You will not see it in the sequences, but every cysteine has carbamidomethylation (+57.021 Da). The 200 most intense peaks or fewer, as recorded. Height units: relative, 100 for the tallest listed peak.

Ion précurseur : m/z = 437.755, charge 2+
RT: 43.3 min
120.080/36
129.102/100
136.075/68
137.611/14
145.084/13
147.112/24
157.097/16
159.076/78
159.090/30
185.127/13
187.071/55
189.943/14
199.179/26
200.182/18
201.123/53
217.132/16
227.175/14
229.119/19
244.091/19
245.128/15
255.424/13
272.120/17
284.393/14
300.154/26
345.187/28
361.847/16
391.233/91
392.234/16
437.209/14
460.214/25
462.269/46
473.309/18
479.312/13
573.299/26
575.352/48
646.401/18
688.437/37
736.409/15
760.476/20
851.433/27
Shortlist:
#1 DALLAPFK (99%)
Formula: C42H67N9O11 | Monoisotopic mass: 873.4960 Da | Intensity explained: 48% | Bonds covered: 5 of 7 | From protein: DMAP1-binding domain-containing protein (dip-2, A0A061AD00) | Protein positions: 37-44 | Protein's organism: Caenorhabditis elegans | Precursor neutral mass: 873.495 Da
Assignments:
mz,ion
120.080,F immonium
129.102,y1-H2O
147.112,y1
159.076,a2
187.071,b2
300.154,b3
391.233,y3
392.234,y3 M+1
462.269,y4
575.352,y5
688.437,y6

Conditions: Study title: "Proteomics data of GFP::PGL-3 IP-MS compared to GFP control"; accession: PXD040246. Origin (species): Caenorhabditis elegans. The sample: material: embryos; treatment: heat stress (26 °C); extract: GFP-Trap immunoprecipitation. Digest: trypsin. Spectra were recorded on Orbitrap Exploris 480 using HCD fragmentation.